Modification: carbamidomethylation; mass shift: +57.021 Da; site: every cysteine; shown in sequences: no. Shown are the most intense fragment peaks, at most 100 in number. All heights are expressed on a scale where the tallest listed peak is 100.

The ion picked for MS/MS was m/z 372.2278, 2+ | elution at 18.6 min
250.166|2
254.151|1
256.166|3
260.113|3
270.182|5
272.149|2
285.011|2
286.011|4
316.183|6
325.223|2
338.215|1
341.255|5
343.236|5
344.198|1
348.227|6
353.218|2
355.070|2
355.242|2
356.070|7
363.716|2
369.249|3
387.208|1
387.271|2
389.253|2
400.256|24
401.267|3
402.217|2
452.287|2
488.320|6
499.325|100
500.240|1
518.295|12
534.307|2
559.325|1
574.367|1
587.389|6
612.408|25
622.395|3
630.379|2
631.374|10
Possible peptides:
1. MIVGVPK	85%
Modified residues: none
Molecular formula: C34H62N8O8S
Bond coverage: 4 of 6
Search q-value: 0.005
Taxon: Myxococcus xanthus
Interpreted peaks: 250.166 y5^2+; 254.151 internal GVP; 256.166 internal VGV; 270.182 internal IVG; 325.223 y3-H2O; 343.236 y3; 344.198 b3; 353.218 internal VGVP; 363.716 prec-NH3^2+; 369.249 internal IVGV; 400.256 y4; 499.325 y5; 612.408 y6

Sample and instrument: Derived from Myxococcus xanthus DK 1622. The sample: strain: DK1622 background; material: cells. Enzyme used for proteolysis: trypsin. The fragmentation method was HCD, and the measurements were made on Orbitrap Exploris 480.